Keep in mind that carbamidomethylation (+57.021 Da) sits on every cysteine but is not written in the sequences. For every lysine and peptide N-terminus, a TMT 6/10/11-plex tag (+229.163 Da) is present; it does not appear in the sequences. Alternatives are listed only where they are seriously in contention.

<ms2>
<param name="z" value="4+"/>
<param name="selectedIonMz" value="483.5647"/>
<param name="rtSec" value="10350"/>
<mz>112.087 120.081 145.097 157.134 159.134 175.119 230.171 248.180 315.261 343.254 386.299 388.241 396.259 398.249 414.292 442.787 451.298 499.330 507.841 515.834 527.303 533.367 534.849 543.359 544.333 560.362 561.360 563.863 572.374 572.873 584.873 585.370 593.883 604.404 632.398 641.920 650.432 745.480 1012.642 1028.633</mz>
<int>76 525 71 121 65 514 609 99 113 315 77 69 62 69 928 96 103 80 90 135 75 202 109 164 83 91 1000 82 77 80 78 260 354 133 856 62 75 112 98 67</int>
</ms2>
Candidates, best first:
1. IAFAITAIKGVGRR (0.99)
Mass error: +2.6 ppm | Bond coverage: 11 of 13 | Neutral mass: 1930.230 Da
Fragment matches: 561.360 b3 | 414.292 b2 | 632.398 b4 | 230.171 tag ion | 120.081 immonium F | 175.119 y1 | 593.883 y9++ | 343.254 b1 | 585.370 y9-NH3++ | 533.367 a3 | 543.359 y8++ | 604.404 a4 | 315.261 a1 | 745.480 b5 | 534.849 y8-NH3++ | 451.298 y6++ | 1012.642 b8-H2O | 442.787 y6-NH3++ | 507.841 y7++ | 544.333 y5 | 499.330 y7-NH3++ | 584.873 y9-H2O++ | 386.299 a2 | 112.087 immonium R-NH3 | 650.432 y10++ | 527.303 y5-NH3 | 388.241 y3 | 641.920 y10-NH3++ | 396.259 y9+++

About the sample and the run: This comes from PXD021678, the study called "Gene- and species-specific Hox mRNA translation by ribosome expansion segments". Sample: Mus musculus. Experimental condition: strain: C3H/10T1/2; material: cell lysate; extract: 4xS1m aptamer RNA pulldown, RNase A eluate. Protease used: trypsin. Recorded with HCD fragmentation (instrument: LTQ Orbitrap Elite).